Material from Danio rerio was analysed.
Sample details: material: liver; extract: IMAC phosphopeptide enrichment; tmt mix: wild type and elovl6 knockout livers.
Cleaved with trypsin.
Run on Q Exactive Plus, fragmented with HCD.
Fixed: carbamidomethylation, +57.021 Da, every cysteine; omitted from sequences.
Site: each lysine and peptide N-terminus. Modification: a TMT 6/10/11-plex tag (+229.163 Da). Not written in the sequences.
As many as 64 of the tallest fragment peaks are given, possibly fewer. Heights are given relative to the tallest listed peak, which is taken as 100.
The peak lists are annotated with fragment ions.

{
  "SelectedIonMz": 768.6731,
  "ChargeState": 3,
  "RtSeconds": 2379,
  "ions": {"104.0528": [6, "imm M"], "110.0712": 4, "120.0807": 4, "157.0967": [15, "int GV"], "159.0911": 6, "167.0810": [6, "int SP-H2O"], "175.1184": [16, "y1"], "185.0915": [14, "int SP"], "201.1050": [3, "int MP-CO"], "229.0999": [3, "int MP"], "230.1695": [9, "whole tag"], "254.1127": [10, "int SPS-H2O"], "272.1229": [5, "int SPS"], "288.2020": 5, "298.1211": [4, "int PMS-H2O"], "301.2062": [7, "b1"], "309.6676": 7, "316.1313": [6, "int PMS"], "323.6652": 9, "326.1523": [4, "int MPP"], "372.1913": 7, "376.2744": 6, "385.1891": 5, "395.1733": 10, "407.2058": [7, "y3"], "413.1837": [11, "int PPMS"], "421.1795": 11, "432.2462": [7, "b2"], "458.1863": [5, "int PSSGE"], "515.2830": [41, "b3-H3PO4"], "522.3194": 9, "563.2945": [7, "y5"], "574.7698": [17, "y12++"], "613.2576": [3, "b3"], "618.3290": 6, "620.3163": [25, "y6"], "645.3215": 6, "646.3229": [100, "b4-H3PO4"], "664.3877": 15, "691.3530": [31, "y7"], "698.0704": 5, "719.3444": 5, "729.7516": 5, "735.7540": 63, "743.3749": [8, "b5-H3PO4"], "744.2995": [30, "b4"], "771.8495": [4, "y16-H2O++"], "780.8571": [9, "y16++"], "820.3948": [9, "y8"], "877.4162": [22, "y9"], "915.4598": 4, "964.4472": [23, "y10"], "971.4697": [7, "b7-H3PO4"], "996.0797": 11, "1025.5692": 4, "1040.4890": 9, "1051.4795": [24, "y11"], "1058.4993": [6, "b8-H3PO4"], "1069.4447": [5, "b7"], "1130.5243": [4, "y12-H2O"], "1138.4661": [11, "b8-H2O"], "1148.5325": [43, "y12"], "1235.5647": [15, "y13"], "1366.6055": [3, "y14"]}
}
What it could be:
- AMT[Phospho]MPPMSPSSGEAGGVTMR | 99%
Modified residues: phosphorylation on T3
Calculated monoisotopic mass: 2303.0022 Da
Precursor error: -2.1 ppm
Matched intensity: 73%
Bond coverage: 16 of 19
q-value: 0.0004
Protein match: Spectrin beta chain (sptbn2, A0AB32TRJ9)
Taxon: Danio rerio